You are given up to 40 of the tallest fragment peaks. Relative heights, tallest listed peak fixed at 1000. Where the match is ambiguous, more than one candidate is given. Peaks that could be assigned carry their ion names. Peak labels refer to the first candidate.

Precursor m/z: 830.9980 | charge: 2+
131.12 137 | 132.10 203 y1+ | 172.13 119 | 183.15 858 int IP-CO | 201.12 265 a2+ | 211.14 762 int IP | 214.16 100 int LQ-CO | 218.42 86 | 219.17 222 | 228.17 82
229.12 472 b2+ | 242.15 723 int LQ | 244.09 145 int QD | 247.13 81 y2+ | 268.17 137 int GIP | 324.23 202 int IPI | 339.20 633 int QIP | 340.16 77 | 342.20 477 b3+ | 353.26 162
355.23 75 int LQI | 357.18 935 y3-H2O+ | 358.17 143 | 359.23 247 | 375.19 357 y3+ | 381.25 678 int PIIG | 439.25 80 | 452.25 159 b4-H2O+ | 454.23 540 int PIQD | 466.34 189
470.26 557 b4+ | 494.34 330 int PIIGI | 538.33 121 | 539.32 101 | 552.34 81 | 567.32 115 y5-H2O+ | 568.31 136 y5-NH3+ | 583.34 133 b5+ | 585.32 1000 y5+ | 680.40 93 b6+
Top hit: LDLQIPIIGIPIQDL (prob. 0.99)
Monoisotopic mass: 1659.9811 Da | Precursor mass error: +0.2 ppm | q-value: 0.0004 | From protein: Hydrophobin (AFUB_057130, B0Y4B1) | Specificity: one end was not made by the enzyme

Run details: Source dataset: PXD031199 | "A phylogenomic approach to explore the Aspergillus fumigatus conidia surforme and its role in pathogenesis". The sample: material: conidial surface peptides (trypsin shaving); medium: potato dextrose agar. Proteins were digested with trypsin. Measured on Q Exactive HF.